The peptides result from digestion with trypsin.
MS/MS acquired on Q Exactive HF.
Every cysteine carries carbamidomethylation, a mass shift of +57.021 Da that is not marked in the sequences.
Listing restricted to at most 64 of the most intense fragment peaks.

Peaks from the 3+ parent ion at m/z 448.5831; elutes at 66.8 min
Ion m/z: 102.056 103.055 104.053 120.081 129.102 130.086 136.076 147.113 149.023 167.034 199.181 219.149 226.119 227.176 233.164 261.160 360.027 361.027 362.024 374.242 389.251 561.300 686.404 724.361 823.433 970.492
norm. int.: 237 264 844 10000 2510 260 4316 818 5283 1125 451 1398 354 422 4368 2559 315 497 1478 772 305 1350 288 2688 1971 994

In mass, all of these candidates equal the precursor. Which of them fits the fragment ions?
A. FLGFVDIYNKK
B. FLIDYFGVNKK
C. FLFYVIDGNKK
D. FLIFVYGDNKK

D - FLIFVYGDNKK. b and y ions with a match: 3 for A, 5 for B, 4 for C and 8 for D.

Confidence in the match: 99%
Peak annotations: immonium F (120.08), y1-H2O (129.10), y1-NH3 (130.09), immonium Y (136.08), y1 (147.11), int LI-CO (199.18), int LI (227.18), a2 (233.16), b2 (261.16), b3 (374.24), y3 (389.25), y5 (561.30), y6 (724.36), y7 (823.43), y8 (970.49)